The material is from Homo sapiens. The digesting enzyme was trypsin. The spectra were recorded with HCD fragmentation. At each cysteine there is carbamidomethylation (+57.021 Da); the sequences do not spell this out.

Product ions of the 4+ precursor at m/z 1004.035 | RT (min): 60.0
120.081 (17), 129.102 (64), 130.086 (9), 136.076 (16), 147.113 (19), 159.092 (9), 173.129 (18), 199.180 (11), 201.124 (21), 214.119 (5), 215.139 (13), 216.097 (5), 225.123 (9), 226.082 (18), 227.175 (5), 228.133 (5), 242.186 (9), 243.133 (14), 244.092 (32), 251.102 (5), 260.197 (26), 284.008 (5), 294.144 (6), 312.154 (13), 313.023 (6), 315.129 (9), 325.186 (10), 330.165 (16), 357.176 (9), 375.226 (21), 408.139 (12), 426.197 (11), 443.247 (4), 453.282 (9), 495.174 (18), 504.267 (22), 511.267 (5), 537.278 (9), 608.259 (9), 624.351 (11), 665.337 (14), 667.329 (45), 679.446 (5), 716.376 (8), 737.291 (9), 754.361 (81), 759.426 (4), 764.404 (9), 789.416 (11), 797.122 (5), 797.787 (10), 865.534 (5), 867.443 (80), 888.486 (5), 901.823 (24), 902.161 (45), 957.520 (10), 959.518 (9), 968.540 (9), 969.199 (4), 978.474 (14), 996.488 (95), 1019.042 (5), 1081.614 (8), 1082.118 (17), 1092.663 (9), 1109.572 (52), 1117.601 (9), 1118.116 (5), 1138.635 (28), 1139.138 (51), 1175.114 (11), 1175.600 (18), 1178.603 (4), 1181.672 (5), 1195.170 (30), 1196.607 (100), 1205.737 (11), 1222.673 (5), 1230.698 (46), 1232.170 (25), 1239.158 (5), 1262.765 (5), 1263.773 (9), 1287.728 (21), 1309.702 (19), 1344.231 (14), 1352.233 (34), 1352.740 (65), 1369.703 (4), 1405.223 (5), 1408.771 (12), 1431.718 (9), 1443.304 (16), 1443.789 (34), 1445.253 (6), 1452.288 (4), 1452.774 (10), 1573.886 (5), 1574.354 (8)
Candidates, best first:
  ILKPGGIWINLGPLLYHFENLANELSIELSYEDIK isolated at M+1 | 0.70
  ILKPGGIWINLGPLLYHFENLAN(+0.98)ELSIELSYEDIK | 0.20
The extra dalton could be deamidation or an isotope peak.
Measured neutral mass: 4012.111 Da (M+1 peak)
Labelled peaks, assuming the first: 1196.607 [y10], 996.488 [y8], 754.361 [y6], 867.443 [y7], 1352.740 [b24(2+) isotope], 129.102 [y1-H2O], 1109.572 [y9], 1139.138 [b20(2+) isotope], 1230.698 [b22(2+)], 902.161 [b24(3+) isotope], 667.329 [y5], 1443.789 [b26-NH3(2+)], 1352.233 [b24(2+)], 244.092 [EN internal], 1195.170 [b21(2+)], 1138.635 [b20(2+)], 260.197 [y2], 901.823 [b24(3+)], 504.267 [y4], 201.124 [LS internal], 375.226 [y3], 1287.728 [b23(2+)], 1309.702 [y11], 147.113 [y1], 173.129 [LS-CO internal], 226.082 [EN-H2O internal], 495.174 [SYED internal], 1082.118 [b19(2+) isotope], 120.081 [Imm-F], 1443.304 [b26-H2O(2+)], 136.076 [Imm-Y], 330.165 [ELS internal], 978.474 [y8-H2O], 243.133 [EL internal], 215.139 [EL-CO internal], 312.154 [ELS-H2O internal], 1408.771 [b25(2+)], 408.139 [YED internal], 624.351 [PLLYH internal], 1205.737 [b11], 199.180 [a2], 325.186 [PGGI internal], 357.176 [ENL internal], 159.092 [Imm-W], 1092.663 [b10], 130.086 [y1-NH3], 315.129 [ANE internal], 1263.773 [b12 isotope], 242.186 [y2-H2O], 968.540 [b26(3+)], 225.123 [EL-H2O internal], 1081.614 [b19(2+)], 797.122 [b21(3+)], 251.102 [SY internal], 1262.765 [b12], 228.133 [IN internal], 227.175 [b2], 216.097 [EN-CO internal], 865.534 [b8], 679.446 [b7], 511.267 [PGGIW internal], 759.426 [b20(3+)], 443.247 [ELSI internal], 1178.603 [y10-H2O], 1452.288 [b26(2+)]